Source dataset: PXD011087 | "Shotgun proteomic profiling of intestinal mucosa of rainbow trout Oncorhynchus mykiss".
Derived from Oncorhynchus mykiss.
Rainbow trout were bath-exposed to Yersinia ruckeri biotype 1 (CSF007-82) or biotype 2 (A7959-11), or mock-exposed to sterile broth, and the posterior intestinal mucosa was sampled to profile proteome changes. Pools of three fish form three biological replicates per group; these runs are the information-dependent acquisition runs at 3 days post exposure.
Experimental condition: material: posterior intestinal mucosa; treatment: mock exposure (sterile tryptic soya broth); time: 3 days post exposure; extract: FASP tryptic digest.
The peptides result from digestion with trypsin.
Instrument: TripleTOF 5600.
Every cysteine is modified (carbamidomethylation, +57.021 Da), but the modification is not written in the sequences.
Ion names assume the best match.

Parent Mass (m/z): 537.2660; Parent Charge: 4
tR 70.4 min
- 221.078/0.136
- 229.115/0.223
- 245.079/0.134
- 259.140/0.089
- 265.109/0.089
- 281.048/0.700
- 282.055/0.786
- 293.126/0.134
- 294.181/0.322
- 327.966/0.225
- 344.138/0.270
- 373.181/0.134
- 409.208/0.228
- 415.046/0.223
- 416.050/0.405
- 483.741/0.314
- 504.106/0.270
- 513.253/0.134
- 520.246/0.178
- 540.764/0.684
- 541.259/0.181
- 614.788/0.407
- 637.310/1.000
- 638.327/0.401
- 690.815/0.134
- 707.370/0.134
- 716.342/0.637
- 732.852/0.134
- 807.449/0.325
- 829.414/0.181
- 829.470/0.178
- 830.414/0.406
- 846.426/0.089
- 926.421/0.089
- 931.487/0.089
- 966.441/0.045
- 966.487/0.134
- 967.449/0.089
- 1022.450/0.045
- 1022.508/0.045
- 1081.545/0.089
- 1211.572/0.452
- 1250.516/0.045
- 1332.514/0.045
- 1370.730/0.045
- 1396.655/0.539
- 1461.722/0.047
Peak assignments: y5 (637.31), b9 2+ (540.76), b6 (716.34), b12 (1396.66), b10 (1211.57), y2 (294.18), b8 2+ (483.74), y3 (409.21), b7 (829.41), y4-H2O (520.25), b8 (966.49), b4-NH3 (513.25)
Top hit: MRLEADLHNMQGLVEDFK
Confidence in the match: confident
Competing matches: none in contention
PTMs: none
Precursor mass error: +0.1 ppm
Explained intensity: 41%
Cleavages seen: 9 of 17
Observed mass: 2145.035 Da
Order not shown by the fragments: M1-D6, Q11-G12, V14-E15, F17-K18